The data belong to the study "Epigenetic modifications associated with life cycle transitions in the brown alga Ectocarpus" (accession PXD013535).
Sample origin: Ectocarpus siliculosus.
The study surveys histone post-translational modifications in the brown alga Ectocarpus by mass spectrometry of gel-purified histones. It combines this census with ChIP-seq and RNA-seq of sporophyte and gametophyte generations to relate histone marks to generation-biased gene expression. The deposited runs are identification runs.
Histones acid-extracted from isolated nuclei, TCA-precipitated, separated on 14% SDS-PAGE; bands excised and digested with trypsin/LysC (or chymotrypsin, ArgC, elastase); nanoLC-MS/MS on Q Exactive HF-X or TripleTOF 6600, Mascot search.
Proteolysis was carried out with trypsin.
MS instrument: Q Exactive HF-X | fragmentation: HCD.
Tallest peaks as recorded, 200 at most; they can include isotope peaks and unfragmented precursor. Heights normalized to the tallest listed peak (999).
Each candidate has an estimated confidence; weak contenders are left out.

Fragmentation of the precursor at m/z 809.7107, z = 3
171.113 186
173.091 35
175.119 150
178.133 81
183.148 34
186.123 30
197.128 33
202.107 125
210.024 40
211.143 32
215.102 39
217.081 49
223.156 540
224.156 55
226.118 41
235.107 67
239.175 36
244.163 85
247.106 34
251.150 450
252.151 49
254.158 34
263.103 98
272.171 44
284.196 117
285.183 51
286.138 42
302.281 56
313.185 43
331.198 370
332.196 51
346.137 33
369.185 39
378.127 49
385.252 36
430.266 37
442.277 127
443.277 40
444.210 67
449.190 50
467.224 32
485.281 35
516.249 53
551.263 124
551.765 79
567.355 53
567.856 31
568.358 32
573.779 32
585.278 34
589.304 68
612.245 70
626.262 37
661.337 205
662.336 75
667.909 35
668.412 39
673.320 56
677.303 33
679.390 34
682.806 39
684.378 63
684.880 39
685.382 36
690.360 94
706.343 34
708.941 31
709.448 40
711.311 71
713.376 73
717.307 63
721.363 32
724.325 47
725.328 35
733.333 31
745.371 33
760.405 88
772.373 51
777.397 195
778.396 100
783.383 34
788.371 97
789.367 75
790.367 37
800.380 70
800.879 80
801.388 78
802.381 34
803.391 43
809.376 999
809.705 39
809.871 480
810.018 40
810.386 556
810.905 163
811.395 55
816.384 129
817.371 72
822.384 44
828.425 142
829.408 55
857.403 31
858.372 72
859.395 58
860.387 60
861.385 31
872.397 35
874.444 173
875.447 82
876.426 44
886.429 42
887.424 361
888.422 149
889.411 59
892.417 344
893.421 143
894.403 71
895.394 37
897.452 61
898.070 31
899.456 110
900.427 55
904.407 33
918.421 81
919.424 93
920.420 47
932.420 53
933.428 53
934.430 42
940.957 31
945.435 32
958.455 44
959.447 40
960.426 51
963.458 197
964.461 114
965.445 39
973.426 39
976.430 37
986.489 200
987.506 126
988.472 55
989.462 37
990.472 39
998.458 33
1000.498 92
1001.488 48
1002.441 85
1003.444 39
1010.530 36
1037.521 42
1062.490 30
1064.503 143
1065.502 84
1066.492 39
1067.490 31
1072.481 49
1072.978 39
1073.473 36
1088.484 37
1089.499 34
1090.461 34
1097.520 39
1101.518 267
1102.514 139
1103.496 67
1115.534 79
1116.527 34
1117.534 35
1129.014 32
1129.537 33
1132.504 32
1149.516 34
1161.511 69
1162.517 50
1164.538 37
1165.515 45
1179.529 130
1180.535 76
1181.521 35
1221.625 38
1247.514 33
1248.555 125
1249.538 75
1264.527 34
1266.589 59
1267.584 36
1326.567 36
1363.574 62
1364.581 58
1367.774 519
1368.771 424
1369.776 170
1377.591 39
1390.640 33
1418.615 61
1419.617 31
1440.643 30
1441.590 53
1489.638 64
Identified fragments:
y1: 175.119
y3: 385.252
y4: 442.277
y5: 589.304
y6: 690.360
y7: 777.397
y8: 892.417
y9: 963.458
y10: 1064.503
y11: 1179.529
b2: 215.102
b7: 717.307
b8: 816.384
b9: 887.424
b9++: 444.210
b10: 986.489
b11: 1101.518
b11++: 551.263
y8-CH4SO: 828.425
y9-CH4SO: 899.456
y9-H2O: 945.435
y10-CH4SO: 1000.498
y11-CH4SO: 1115.534
y11-H2O: 1161.511
b14-NH3++: 724.325
b17-H2O++: 860.387
prec-CH4SO+++: 788.371
prec+++: 809.705
internal AVD: 286.138
internal DFD: 378.127
y4 iso1: 443.277
b11++ iso1: 551.765
y7 iso1: 778.396
b9 iso1: 888.422
y8 iso1: 893.421
y9 iso1: 964.461
y10 iso1: 1065.502
b11 iso1: 1102.514
y11-CH4SO iso1: 1116.527
y11-CH4SO iso2: 1117.534
y11-H2O iso1: 1162.517
y11 iso1: 1180.535
Possible peptides:
1. VN(deam)SGRDSVAVDFDTADSTM(ox)GPLR - near certain
Elemental formula: C99H159N29O40S
Theoretical neutral mass: 2426.1020 Da
Error: +3.4 ppm
Explained intensity: 27%
Cleavages seen: 16 of 22
Observed mass: 2426.110 Da
Order not fixed by the main ion series: V1-N2, S3-S7, P21-L22